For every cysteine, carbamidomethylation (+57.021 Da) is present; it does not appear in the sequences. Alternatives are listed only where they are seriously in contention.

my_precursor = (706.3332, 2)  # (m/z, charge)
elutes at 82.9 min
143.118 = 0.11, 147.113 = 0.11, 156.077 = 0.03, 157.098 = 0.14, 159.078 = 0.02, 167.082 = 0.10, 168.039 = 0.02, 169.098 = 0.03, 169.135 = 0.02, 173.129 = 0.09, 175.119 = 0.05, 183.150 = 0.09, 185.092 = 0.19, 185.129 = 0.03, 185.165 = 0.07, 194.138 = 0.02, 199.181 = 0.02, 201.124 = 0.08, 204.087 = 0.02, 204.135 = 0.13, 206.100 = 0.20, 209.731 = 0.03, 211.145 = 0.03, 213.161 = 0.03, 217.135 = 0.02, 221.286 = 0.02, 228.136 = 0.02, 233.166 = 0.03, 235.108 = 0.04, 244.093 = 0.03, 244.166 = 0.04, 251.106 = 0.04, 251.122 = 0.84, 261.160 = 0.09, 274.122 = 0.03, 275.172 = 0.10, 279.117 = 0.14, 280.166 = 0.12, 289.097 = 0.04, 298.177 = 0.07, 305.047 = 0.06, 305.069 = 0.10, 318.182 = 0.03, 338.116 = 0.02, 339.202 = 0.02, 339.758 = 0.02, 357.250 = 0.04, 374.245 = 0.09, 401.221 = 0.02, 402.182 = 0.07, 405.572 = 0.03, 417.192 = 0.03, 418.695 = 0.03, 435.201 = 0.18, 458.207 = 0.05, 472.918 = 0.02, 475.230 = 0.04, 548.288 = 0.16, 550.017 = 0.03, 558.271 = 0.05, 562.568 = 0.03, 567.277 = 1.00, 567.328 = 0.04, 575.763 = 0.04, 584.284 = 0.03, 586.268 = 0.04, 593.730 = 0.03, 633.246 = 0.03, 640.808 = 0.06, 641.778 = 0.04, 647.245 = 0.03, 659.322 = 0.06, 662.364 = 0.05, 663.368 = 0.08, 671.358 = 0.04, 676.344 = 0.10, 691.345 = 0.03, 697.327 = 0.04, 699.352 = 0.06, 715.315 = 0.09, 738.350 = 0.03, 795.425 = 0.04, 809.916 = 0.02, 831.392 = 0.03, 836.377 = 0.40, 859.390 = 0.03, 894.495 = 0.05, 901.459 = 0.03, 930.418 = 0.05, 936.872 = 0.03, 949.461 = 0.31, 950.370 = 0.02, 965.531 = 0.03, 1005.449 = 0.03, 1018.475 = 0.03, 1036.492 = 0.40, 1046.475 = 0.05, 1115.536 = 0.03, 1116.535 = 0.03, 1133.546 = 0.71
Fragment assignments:
y1: 147.11
int PS-28: 157.10
int PS-18: 167.08
int SL-28: 173.13
int PS: 185.09
int SL: 201.12
y2: 204.14
a2: 251.12
int LC: 274.12
y3: 275.17
b2: 279.12
int PSL-18: 280.17
int CQ: 289.10
int PSL: 298.18
int LCQ: 402.18
y4-18: 417.19
y7(2+): 418.70
y4: 435.20
int PSLC: 458.21
y8(2+): 475.23
y5: 548.29
b5-18: 558.27
y10(2+): 567.28
int PSLCQ: 586.27
y11(2+): 640.81
y6-17: 659.32
y6: 676.34
p-18(2+): 697.33
int PSLCQL: 699.35
y7: 836.38
y8: 949.46
y9-18: 1018.48
y9: 1036.49
y10-18: 1115.54
y10-18 M+1: 1116.54
y10: 1133.55
Suggested sequence: MFPSLCQLCAGK, almost certain, 99%
Molecular formula: C60H98N16O17S3
Calculated mass: 1410.6458 Da
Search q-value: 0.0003
Protein: Inhibitor of carbonic anhydrase (Inhca, Q9DBD0)
Location: 180-191
Taxon: Mus musculus
Stretches of unproven order: none

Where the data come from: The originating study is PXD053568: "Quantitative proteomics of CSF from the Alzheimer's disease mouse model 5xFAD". This sample is of Mus musculus origin. The sample: material: cerebrospinal fluid. Enzyme used for proteolysis: trypsin. Acquisition details: instrument Q Exactive HF, fragmentation HCD.